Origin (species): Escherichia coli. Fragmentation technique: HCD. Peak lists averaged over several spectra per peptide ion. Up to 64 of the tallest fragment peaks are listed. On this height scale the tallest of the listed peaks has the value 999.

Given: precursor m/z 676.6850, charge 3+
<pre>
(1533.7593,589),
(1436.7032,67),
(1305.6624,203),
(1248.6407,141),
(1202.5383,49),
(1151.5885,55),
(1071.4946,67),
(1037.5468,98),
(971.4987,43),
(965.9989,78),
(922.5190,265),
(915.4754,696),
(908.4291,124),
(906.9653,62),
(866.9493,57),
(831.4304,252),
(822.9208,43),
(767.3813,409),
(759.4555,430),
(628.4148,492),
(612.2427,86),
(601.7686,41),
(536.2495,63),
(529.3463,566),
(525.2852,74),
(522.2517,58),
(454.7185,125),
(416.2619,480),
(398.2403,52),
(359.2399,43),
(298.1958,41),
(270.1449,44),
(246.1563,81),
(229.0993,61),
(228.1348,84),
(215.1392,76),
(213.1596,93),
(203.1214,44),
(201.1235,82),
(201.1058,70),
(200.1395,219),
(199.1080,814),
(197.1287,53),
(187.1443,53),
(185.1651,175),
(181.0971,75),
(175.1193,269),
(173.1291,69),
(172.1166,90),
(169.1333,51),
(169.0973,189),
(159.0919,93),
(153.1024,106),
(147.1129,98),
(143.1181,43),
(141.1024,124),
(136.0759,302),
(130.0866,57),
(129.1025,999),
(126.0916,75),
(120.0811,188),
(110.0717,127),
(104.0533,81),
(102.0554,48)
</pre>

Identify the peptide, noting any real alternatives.
1. PTPAKPMGPNDYMVIGLAR	high

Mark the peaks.
mz,ion
104.0533,imm M
136.0759,imm Y
141.1024,internal PA-28
169.0973,internal PA
175.1193,y1
181.0971,b2-18
185.1651,internal VI-28
199.1080,b2
200.1395,internal AK
201.1058,internal PM-28
213.1596,internal VI
229.0993,internal PM
246.1563,y2
270.1449,internal TPA
359.2399,y3
398.2403,internal TPAK
416.2619,y4
525.2852,internal PAKPM
529.3463,y5
612.2427,internal PMGPND
628.4148,y6
759.4555,y7
767.3813,y14^2
822.9208,y15-17^2
831.4304,y15^2
866.9493,y16^2
906.9653,y17-17^2
915.4754,y17^2
922.5190,y8
965.9989,y18^2
1037.5468,y9
1151.5885,y10
1248.6407,y11
1305.6624,y12
1436.7032,y13
1533.7593,y14

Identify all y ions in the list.
y1, y2, y3, y4, y5, y6, y7, y8, y9, y10, y11, y12, y13, y14, y15, y16, y17 and y18.

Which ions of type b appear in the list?
b2.

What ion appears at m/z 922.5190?
The signal at m/z 922.5190 is annotated y8: the last 8 residues (YMVIGLAR), charge 1+.

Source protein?
PTS system mannose-specific EIIAB component (manX, P69797), residues 150 to 168.